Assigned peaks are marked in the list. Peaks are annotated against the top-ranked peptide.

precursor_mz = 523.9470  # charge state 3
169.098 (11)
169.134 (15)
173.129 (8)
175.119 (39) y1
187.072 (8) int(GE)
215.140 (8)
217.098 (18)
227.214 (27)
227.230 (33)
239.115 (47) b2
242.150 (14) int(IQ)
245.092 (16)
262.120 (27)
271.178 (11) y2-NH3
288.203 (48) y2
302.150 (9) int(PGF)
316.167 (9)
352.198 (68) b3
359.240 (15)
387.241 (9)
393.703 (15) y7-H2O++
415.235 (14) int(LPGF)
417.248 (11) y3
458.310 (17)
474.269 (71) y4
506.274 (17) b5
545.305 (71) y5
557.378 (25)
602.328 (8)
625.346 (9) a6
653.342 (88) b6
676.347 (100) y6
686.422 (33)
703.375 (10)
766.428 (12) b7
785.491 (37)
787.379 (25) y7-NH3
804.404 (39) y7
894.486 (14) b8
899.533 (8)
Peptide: THLPGFIQMAGELR (99%)
Theoretical neutral mass: 1568.8133 Da
Precursor mass error: +3.7 ppm
Share of listed intensity explained: 69%
Cleavages seen: 11 of 13
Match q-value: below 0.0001
Protein match: Peroxiredoxin-5 (prdx5, Q502C8)
Residues: 50-63
Taxon: Danio rerio
Residues the ladder does not order: T1-H2, P4-G5

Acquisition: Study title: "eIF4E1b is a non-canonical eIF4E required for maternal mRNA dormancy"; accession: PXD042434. Source organism: Danio rerio. Protein digestion was performed with trypsin. Fragment ions were generated by HCD.